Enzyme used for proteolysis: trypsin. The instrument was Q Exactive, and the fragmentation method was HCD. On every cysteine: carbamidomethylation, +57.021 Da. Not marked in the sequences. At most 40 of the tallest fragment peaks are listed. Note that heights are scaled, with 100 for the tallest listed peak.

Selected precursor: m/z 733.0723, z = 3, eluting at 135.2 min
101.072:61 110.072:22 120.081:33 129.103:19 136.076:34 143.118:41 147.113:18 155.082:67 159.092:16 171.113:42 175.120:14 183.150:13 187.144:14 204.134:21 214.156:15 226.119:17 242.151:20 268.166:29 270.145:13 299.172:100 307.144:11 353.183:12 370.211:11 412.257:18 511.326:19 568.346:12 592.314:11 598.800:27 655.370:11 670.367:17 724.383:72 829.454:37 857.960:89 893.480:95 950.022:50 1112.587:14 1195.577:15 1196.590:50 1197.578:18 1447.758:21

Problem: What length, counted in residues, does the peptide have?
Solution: Residue count: 22.

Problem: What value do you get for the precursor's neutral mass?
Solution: Applying (m/z − 1.00728) × 3 yields 2196.195 Da.

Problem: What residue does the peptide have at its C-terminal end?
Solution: Lysine, written K.

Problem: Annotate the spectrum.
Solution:
  147.11 y1
  204.13 y2
  511.33 y5
  568.35 y6
  1112.59 y11
  1447.76 y14
  724.38 y14^2+
  829.45 y16^2+
  857.96 y17^2+
  893.48 y18^2+
  950.02 y19^2+
  171.11 b2
  299.17 b3
  412.26 b4
  129.10 y1-18
  143.12 a2
  155.08 int GP
  214.16 int LQ-28
  226.12 int AGP
  242.15 int LQ
  268.17 int GPL
  370.21 int QIAG
  101.07 Imm-Q
  110.07 Imm-H

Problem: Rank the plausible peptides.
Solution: GLQIAGPLPTHSLEQSGPPIGK
ID confidence: firm